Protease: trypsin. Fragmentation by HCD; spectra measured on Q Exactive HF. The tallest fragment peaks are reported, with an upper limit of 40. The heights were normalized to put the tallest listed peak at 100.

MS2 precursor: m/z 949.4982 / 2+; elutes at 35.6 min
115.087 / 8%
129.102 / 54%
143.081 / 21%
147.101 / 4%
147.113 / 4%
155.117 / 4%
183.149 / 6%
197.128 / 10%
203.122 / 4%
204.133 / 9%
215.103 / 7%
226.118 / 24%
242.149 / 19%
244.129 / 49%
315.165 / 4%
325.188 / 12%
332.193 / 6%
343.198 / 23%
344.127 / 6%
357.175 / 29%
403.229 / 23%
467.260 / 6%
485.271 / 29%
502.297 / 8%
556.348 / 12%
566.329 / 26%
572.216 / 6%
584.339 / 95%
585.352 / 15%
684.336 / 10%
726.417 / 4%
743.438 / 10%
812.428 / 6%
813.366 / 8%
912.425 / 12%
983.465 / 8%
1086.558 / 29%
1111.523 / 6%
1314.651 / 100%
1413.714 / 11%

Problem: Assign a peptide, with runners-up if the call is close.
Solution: AAVDKVPMPMDQLVAQGK
Match confidence: 99%
Other candidates: n/a

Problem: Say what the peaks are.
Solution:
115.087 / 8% [a2]
129.102 / 54% [y1-H2O]
143.081 / 21% [b2]
147.101 / 4% [unknown]
147.113 / 4% [y1]
155.117 / 4% [unknown]
183.149 / 6% [unknown]
197.128 / 10% [internal VP]
203.122 / 4% [unknown]
204.133 / 9% [y2]
215.103 / 7% [internal VD]
226.118 / 24% [unknown]
242.149 / 19% [b3]
244.129 / 49% [internal DK]
315.165 / 4% [y3-NH3]
325.188 / 12% [unknown]
332.193 / 6% [y3]
343.198 / 23% [internal VDK]
344.127 / 6% [internal PMD]
357.175 / 29% [b4]
403.229 / 23% [y4]
467.260 / 6% [b5-H2O]
485.271 / 29% [b5]
502.297 / 8% [y5]
556.348 / 12% [a6]
566.329 / 26% [b6-H2O]
572.216 / 6% [internal PMPMD]
584.339 / 95% [b6]
585.352 / 15% [unknown]
684.336 / 10% [internal PMDQLV]
726.417 / 4% [y7-NH3]
743.438 / 10% [y7]
812.428 / 6% [b8]
813.366 / 8% [unknown]
912.425 / 12% [unknown]
983.465 / 8% [unknown]
1086.558 / 29% [y10]
1111.523 / 6% [unknown]
1314.651 / 100% [y12]
1413.714 / 11% [y13]

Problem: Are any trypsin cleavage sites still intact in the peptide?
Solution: Missed sites: 1, after K5.

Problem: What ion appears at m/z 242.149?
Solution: Ion b3 is the peak at m/z 242.149: the first 3 residues (AAV), charge 1+.